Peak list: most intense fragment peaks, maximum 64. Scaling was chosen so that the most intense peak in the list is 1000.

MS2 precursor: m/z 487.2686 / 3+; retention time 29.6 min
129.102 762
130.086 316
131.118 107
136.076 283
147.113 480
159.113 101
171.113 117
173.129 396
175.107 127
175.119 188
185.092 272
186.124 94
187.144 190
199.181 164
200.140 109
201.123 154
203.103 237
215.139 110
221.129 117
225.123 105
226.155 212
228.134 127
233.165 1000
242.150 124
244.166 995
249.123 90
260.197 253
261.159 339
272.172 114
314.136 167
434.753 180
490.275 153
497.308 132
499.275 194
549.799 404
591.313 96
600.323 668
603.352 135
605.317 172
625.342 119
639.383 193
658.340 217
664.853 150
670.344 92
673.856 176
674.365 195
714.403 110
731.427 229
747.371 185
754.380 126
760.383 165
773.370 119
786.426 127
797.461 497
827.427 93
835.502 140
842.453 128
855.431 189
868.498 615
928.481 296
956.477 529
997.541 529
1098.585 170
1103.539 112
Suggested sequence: LFTTEAGSRPGVPK (0.99)
Elemental formula: C65H106N18O20; Precursor error: +0.6 ppm; Intensity explained: 57%; Neutral mass: 1458.784 Da; Specificity: one end was not made by the enzyme; Residues whose order the peaks leave open: G7-R9, P10-V12
Fragment ions: 129.102 -> y1-18; 130.086 -> y1-17; 147.113 -> y1; 175.107 -> int(TT-28); 185.092 -> int(TT-18); 203.103 -> int(TT); 221.129 -> int(FT-28); 226.155 -> y2-18; 233.165 -> a2; 244.166 -> y2; 249.123 -> int(FT); 261.159 -> b2; 434.753 -> y9^2+; 497.308 -> y5; 499.275 -> y10^2+; 549.799 -> y11^2+; 591.313 -> y12-18^2+; 600.323 -> y12^2+; 664.853 -> y13-18^2+; 673.856 -> y13^2+; 797.461 -> y8; 868.498 -> y9; 997.541 -> y10; 1098.585 -> y11

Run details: Coral skeleton with tissue was lysed in 5% SDS by brushing and tip sonication, then reduced (DTT), alkylated (CAA) and trypsin-digested on micro S-traps; label-free bottom-up LC-MS/MS on an Orbitrap Fusion Lumos. The sample: organism: Meandrina meandrites; material: coral nubbin (tissue with skeleton). The proteins were cleaved with trypsin. The peptides were measured on Orbitrap Fusion Lumos.